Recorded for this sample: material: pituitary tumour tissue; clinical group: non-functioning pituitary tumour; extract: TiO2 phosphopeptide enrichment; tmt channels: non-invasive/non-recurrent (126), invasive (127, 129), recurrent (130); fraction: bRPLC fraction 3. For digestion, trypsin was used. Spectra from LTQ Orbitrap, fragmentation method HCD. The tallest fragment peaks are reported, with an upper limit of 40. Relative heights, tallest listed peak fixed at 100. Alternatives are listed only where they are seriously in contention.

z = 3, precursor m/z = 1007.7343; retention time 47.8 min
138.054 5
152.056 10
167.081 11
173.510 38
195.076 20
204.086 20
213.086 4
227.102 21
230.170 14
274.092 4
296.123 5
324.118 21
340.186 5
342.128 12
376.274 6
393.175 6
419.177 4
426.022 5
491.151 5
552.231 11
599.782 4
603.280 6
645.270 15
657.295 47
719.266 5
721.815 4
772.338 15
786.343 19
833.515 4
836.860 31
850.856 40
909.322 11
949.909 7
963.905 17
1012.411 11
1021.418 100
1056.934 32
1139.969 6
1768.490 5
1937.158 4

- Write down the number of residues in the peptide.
  Its length is 23 residues.

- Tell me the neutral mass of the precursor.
  Result 3020.181 Da; calc: (m/z − 1.00728) × 3.

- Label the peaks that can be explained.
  {"419.177": "y4", "645.270": "y6", "909.322": "y8", "603.280": "b3", "599.782": "b7^2+", "657.295": "b8^2+", "721.815": "b9^2+", "786.343": "b10^2+", "850.856": "b11^2+", "963.905": "b13^2+", "1021.418": "b14^2+", "1056.934": "b15^2+", "1012.411": "b14-H2O^2+", "1139.969": "b17-H3PO4^2+", "227.102": "internal-EP", "324.118": "internal-PED-H2O", "340.186": "internal-PEL", "342.128": "internal-PED", "491.151": "internal-PS[+79.9663]PE", "719.266": "internal-PS[+79.9663]PELD", "230.170": "whole tag"}

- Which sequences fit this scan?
  [+229.1629]-DEEERYFDEEEPEDAPS[+79.9663]PELDGD
Match probability: 99%
Alternatives: n/a

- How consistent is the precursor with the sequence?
  We calculate m/z 1007.7343, so the error is 0.0 ppm.

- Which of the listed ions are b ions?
  b3, b7, b8, b9, b10, b11, b13, b14 and b15.

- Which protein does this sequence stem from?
  Coiled-coil domain-containing protein 97 (CCDC97, Q96F63), residues 321 to 343.